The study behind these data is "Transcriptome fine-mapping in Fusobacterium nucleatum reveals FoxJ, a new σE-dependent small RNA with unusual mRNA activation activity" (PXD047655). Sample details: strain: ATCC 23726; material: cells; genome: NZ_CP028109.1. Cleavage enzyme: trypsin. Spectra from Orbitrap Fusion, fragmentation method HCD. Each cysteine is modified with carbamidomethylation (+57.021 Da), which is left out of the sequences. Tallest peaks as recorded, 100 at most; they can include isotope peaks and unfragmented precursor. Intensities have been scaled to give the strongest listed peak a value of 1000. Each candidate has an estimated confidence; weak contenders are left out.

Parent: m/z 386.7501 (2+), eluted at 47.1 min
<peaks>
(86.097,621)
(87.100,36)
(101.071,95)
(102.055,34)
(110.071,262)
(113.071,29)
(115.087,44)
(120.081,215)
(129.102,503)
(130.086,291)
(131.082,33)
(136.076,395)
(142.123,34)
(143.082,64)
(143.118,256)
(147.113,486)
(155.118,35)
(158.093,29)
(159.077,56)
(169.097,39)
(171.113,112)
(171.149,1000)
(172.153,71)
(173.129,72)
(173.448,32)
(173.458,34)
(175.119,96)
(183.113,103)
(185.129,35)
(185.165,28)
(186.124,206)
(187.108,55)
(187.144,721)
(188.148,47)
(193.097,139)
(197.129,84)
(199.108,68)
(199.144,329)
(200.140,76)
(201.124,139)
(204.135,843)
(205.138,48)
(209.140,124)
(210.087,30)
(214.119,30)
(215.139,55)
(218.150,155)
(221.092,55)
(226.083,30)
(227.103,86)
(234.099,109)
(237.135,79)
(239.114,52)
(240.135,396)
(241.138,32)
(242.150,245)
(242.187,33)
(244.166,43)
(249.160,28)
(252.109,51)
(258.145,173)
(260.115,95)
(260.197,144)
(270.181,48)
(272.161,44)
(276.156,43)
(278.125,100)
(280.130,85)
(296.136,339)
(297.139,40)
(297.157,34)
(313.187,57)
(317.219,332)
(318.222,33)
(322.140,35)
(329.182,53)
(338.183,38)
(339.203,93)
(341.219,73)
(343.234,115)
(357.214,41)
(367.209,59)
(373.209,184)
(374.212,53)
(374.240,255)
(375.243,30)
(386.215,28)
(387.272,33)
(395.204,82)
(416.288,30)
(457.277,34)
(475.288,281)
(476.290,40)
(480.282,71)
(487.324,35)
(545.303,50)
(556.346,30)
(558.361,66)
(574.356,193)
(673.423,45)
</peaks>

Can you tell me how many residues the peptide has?
It contains 8 residues.

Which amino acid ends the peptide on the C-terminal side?
It is lysine (K).

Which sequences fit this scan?
VVVTGIGK, 99%

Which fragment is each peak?
171.15: a2
204.14: y2
86.10: immonium L/I
129.10: y1-H2O
147.11: y1
240.14: internal VTG-H2O
317.22: y3
199.14: b2
130.09: y1-NH3
475.29: y5
374.24: y4
186.12: y2-H2O
574.36: y6
258.15: internal VTG
172.15: a2 13C
187.11: y2-NH3
329.18: internal TGIG
205.14: y2 13C
673.42: y7
272.16: internal TGI
357.21: y4-NH3
476.29: y5 13C
87.10: immonium L/I 13C
457.28: y5-H2O
318.22: y3 13C
241.14: internal VTG-H2O 13C
375.24: y4 13C
556.35: y6-H2O

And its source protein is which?
Sugar isomerase, KpsF/GutQ family (kdsD, D5REE4), residues 46 to 53.

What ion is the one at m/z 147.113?
That peak, m/z 147.113, is y1: the last residue (K), charge 1+.

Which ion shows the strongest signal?
At m/z 171.149 the ion is a2, which denotes the first 2 residues (VV), charge 1+, minus CO.